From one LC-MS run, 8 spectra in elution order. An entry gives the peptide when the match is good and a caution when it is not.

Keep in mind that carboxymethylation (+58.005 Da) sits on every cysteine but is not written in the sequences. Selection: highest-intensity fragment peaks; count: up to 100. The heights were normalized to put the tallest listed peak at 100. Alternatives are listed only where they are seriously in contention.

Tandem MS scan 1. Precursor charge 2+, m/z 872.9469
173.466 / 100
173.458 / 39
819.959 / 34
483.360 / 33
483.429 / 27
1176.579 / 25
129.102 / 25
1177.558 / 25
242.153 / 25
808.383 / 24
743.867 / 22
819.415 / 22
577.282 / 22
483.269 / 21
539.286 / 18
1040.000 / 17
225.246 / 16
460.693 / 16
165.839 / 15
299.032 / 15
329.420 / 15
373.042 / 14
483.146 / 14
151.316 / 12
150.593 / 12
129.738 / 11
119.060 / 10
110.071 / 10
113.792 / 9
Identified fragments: 577.28 [y4], 819.42 [y6], 242.15 [b2], 743.87 [y12-17(2+)]
Leading candidate: LQQAKDEILEWESR (60%)

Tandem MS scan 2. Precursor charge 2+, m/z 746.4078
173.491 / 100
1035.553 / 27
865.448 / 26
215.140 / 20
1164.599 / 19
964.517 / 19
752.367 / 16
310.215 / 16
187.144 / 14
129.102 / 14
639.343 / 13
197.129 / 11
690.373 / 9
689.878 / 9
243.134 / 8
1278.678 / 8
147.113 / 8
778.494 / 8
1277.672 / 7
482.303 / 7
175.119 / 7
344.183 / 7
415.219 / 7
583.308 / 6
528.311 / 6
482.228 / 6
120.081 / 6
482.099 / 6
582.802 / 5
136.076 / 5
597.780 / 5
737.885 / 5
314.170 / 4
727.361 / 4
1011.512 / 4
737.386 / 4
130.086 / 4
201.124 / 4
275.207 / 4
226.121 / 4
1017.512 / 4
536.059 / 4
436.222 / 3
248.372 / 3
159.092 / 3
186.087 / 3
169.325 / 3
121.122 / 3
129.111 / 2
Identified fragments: 147.11 [y1], 275.21 [y2], 436.22 [y3], 752.37 [y6], 865.45 [y7], 964.52 [y8], 1035.55 [y9], 1164.60 [y10], 582.80 [y10(2+)], 1277.67 [y11], 639.34 [y11(2+)], 689.88 [y12(2+)], 215.14 [b2], 528.31 [b5], 129.10 [y1-18], 130.09 [y1-17], 197.13 [b2-18], 310.22 [b3-18], 187.14 [a2], 243.13 [internal-LE], 314.17 [internal-LEA], 344.18 [internal-TLE], 415.22 [internal-TLEA], 583.31 [y10(2+) iso1], 1278.68 [y11 iso1]
Leading candidate: ITLEAVLNTTCKK (99%)
Share of listed intensity explained: 58% | Organism: Homo sapiens | Residues whose order the peaks leave open: N8-T10

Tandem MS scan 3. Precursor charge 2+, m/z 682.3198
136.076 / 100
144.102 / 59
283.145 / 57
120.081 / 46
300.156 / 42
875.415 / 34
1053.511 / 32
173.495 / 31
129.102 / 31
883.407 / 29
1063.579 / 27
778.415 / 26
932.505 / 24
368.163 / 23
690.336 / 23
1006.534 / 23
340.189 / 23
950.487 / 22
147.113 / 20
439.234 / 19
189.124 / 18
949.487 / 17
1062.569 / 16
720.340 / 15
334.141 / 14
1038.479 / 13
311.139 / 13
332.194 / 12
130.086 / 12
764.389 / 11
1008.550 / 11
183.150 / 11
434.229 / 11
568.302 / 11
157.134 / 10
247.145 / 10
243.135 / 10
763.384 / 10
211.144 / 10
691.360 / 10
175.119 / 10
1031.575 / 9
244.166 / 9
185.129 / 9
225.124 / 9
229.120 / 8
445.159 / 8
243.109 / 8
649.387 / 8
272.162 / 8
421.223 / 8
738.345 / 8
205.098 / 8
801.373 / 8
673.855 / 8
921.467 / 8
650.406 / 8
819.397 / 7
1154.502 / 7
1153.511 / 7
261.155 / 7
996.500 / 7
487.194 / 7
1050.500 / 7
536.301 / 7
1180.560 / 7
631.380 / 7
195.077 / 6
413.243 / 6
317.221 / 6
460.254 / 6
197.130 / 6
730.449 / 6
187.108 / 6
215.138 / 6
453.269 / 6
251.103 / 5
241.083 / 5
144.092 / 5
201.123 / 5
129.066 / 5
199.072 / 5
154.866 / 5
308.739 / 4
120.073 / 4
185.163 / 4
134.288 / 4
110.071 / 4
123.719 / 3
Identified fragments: 147.11 [y1], 261.16 [y3], 332.19 [y4], 460.25 [y5], 720.34 [y7], 883.41 [y8], 996.50 [y9], 1053.51 [y10], 311.14 [b2], 368.16 [b3], 129.10 [y1-18], 130.09 [y1-17], 187.11 [y2-17], 283.15 [a2], 120.08 [immonium F], 136.08 [immonium Y]
Leading candidate: FYGLYCVQAGGK (99%)
Share of listed intensity explained: 33% | Organism: Homo sapiens | Residues whose order the peaks leave open: F1-Y2, C6-V7
Looks chimeric with: KFYPLEIDYGQDEEAVK (3+, m/z 682.00): 317.22 [y3], 439.23 [b3], 690.34 [y6], 778.42 [b6], 875.42 [y8], 1006.53 [b8], 1038.48 [y9], 1153.51 [y10]

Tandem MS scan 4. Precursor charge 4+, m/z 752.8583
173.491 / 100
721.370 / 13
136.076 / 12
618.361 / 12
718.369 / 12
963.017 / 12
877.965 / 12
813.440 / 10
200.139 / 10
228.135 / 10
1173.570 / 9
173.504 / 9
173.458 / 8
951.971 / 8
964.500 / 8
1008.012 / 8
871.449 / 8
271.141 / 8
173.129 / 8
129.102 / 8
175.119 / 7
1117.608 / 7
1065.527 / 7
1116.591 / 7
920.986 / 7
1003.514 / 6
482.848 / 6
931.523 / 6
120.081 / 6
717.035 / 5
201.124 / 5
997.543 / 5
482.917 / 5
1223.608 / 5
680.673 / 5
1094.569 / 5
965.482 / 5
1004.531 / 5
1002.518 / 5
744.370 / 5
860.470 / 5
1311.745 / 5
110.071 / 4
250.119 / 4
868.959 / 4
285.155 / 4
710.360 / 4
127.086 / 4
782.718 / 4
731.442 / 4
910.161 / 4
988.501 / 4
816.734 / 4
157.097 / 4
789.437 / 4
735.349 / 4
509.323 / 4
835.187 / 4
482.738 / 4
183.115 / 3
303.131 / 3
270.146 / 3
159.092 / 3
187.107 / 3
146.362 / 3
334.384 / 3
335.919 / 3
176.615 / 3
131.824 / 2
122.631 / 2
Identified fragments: 175.12 [y1], 618.36 [y5], 731.44 [y6], 860.47 [y7], 931.52 [y8], 1094.57 [y9], 871.45 [y14(2+)], 920.99 [y15(2+)], 964.50 [y16(2+)], 1008.01 [y17(2+)], 710.36 [y18(3+)], 1223.61 [y21(2+)], 157.10 [b2], 271.14 [b3], 200.14 [y3-17(2+)], 129.10 [a2], 303.13 [internal-TNS], 120.08 [immonium F], 136.08 [immonium Y]
Leading candidate: VGNYETDTNSSVDQEKFYAELSDLKR (99%)
Share of listed intensity explained: 26% | Organism: Homo sapiens | Residues whose order the peaks leave open: V1-G2, Y4-E5, T6-T8, D13-F17, S22-K25

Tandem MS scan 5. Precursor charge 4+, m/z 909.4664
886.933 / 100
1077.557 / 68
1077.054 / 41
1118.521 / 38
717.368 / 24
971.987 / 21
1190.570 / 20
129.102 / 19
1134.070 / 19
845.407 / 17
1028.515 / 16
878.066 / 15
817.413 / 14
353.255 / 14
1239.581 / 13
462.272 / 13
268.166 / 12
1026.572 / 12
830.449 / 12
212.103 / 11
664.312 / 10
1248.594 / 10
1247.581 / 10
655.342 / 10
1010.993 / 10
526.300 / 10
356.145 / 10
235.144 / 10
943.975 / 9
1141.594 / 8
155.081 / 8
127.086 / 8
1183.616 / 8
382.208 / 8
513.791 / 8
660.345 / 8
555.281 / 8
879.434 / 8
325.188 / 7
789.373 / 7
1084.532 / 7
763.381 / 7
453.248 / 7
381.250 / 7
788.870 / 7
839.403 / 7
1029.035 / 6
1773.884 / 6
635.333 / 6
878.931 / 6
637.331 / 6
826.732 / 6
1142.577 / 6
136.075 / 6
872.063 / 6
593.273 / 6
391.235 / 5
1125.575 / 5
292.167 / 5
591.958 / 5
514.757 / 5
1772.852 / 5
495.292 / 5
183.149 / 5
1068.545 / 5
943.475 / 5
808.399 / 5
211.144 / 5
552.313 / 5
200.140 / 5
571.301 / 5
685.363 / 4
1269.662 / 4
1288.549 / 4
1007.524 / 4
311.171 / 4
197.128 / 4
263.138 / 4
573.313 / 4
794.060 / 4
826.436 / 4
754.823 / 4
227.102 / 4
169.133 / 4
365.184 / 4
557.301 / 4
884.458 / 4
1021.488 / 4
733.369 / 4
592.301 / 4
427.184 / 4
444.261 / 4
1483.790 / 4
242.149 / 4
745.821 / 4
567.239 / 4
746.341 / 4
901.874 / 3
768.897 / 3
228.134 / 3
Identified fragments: 593.27 [y5], 664.31 [y6], 763.38 [y7], 1118.52 [y10], 788.87 [y14(2+)], 1772.85 [y16], 886.93 [y16(2+)], 943.48 [y17(2+)], 971.99 [y18(2+)], 1077.05 [y20(2+)], 1134.07 [y21(2+)], 1183.62 [y22(2+)], 263.14 [b2], 391.24 [b3], 462.27 [b4], 817.41 [b7], 1028.52 [b9], 514.76 [b9(2+)], 1141.59 [b10], 571.30 [b10(2+)], 1269.66 [b11], 635.33 [b11(2+)], 1068.55 [y20-17(2+)], 1125.58 [y21-17(2+)], 444.26 [b4-18], 733.37 [b13-17(2+)], 235.14 [a2], 169.13 [internal-PV-28], 183.15 [internal-PL-28], 197.13 [internal-PV], 200.14 [internal-KA], 211.14 [internal-PL], 212.10 [internal-PN], 227.10 [internal-PE], 228.13 [internal-NI], 242.15 [internal-IQ], 268.17 [internal-PLG], 292.17 [internal-YK], 311.17 [internal-VNP], 325.19 [internal-PNI], 356.15 [internal-PEE], 381.25 [internal-PLGI], 382.21 [internal-NPLG], 427.18 [internal-APEE], 453.25 [internal-PNIQ], 526.30 [internal-PVNSK], 552.31 [internal-PNIQV], 655.34 [internal-PVNSKE], 136.08 [immonium Y], 789.37 [y14(2+) iso1], 943.98 [y17(2+) iso1], 1077.56 [y20(2+) iso1]
Leading candidate: VYKAPEEPNIQVNPLGIPVNSKEPEEVATCVGR (99%)
Share of listed intensity explained: 62% | Organism: Homo sapiens | Residues whose order the peaks leave open: V1-Y2, P5-E7, P8-N9, P14-L15, P18-V19, N20-E23, P24-E26, T29-R33

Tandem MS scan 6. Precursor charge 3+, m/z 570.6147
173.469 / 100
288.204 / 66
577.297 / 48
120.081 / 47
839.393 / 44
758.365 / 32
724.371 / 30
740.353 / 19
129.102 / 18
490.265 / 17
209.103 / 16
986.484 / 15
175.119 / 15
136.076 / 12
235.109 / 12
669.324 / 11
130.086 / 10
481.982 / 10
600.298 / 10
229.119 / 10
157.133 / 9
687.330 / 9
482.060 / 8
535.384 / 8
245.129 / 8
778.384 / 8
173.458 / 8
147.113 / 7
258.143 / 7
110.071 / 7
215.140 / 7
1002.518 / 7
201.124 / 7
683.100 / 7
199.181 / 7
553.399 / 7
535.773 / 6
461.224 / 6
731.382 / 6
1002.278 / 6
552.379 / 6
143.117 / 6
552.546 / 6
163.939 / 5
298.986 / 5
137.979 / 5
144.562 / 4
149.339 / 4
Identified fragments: 175.12 [y1], 288.20 [y2], 490.27 [y4], 577.30 [y5], 724.37 [y6], 839.39 [y7], 209.10 [b2], 600.30 [b5], 687.33 [b6], 758.37 [b7], 986.48 [b9], 669.32 [b6-18], 740.35 [b7-18], 201.12 [internal-ID-28], 229.12 [internal-ID], 235.11 [internal-FS], 245.13 [internal-PF], 110.07 [immonium H], 120.08 [immonium F]
Leading candidate: AHPFFSAIDFSSDIR (99%)
Share of listed intensity explained: 58% | Organism: Homo sapiens | Residues whose order the peaks leave open: A1-H2, P3-F5, S12-D13

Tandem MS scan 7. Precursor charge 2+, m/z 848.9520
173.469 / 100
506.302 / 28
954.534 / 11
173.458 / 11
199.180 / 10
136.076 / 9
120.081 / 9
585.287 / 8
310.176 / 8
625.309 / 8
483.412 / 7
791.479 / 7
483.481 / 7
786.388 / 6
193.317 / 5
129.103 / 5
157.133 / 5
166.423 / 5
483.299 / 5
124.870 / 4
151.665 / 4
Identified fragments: 310.18 [y2], 506.30 [y4], 791.48 [y7], 954.53 [y8], 129.10 [y1-18], 136.08 [immonium Y]
Leading candidate: LGLNCAIYATIPVYK (90%)
Share of listed intensity explained: 26% | Organism: Homo sapiens | Residues whose order the peaks leave open: L1-I7, A9-I11, P12-V13, Y14-K15

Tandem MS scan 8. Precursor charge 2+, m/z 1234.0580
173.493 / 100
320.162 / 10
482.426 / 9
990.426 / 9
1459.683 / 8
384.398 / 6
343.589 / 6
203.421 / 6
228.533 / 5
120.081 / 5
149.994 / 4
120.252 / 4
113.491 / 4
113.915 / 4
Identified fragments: 990.43 [y8], 320.16 [b3], 1459.68 [b13-18], 120.08 [immonium F]
Leading candidate: TAFLAEDFNPEEINLDCTNPR (60%)

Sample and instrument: The material is from Homo sapiens. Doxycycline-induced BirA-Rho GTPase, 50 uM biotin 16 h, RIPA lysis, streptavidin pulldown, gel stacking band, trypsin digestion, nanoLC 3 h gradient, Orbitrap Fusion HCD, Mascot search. Sample conditions: material: immortalized podocytes, streptavidin pulldown; treatment: BioID bait Cdc42; genotype: wild type. Proteins were subjected to digestion with trypsin. Spectrometer: Orbitrap Fusion.